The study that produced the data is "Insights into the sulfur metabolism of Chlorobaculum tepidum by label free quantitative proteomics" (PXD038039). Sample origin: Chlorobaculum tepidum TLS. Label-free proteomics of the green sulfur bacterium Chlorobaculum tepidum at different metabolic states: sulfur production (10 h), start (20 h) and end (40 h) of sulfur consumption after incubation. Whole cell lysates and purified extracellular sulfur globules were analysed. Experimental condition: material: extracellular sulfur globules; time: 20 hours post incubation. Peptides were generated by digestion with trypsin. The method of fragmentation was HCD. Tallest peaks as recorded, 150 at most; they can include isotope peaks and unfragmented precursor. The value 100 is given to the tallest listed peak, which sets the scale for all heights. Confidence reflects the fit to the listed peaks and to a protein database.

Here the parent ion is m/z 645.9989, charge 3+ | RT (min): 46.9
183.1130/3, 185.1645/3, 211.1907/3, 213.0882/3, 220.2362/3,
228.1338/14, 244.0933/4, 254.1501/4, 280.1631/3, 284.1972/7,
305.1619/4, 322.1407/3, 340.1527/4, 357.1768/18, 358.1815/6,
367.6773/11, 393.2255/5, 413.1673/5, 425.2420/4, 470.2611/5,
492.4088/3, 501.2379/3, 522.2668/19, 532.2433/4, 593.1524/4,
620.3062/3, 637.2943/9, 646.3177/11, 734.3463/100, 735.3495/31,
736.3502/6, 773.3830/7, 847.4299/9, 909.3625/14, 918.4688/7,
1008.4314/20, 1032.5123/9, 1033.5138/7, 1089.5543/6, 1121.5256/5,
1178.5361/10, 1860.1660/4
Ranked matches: {"INEIYGTLNALPDEAFR": "99%"}
Mods: none
Formula: C87H134N22O28
Theoretical neutral mass: 1934.9738 Da
Mass error: +0.6 ppm
Matched intensity: 72%
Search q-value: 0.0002
Protein: Protein translocase subunit SecA (secA, Q8KD18)
Residues: 27-43
Species: Chlorobaculum tepidum
Precursor neutral mass: 1934.975 Da
Ions assigned:
  393.2255 y3
  522.2668 y4
  637.2943 y5
  734.3463 y6
  367.6773 y6(2+)
  847.4299 y7
  918.4688 y8
  1032.5123 y9
  228.1338 b2
  357.1768 b3
  470.2611 b4
  1089.5543 b10
  305.1619 y2-NH3
  340.1527 b3-NH3
  773.3830 b7-H2O
  213.0882 PD internal
  244.0933 NE internal
  322.1407 YGT internal
  413.1673 PDEA internal
  358.1815 b3 13C
  735.3495 y6 13C
  736.3502 y6 13C2
  1033.5138 y9 13C